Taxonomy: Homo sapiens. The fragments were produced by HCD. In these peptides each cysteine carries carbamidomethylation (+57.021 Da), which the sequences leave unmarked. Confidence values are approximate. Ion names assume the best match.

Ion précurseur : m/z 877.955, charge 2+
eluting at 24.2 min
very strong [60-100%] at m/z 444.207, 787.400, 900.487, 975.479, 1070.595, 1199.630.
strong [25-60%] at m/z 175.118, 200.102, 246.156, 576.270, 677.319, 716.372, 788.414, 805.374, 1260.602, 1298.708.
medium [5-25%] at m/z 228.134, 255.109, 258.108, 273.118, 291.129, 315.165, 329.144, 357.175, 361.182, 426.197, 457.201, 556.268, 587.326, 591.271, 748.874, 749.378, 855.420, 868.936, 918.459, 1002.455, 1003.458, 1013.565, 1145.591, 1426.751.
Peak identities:
175.118  y1
200.102  b2
228.134  int. QV
258.108  int. QE
329.144  b3
357.175  int. EQV
457.201  b4
556.268  b5
587.326  y5
716.372  y6
787.400  y7
855.420  b8
868.936  parent-18^2
900.487  y8
1013.565  y9
1070.595  y10
1199.630  y11
1298.708  y12
1426.751  y13
Suggested sequence: AQEQVEGLLAENNALR (confidence 0.99)
Chemical formula: C73H123N23O27 | Matched intensity: 51% | Protein match: GRIP1-associated protein 1 (GRIPAP1, Q4V328) | Location: 324-339 | Organism: Homo sapiens | Stretches of unproven order: A1-Q2, N12-L15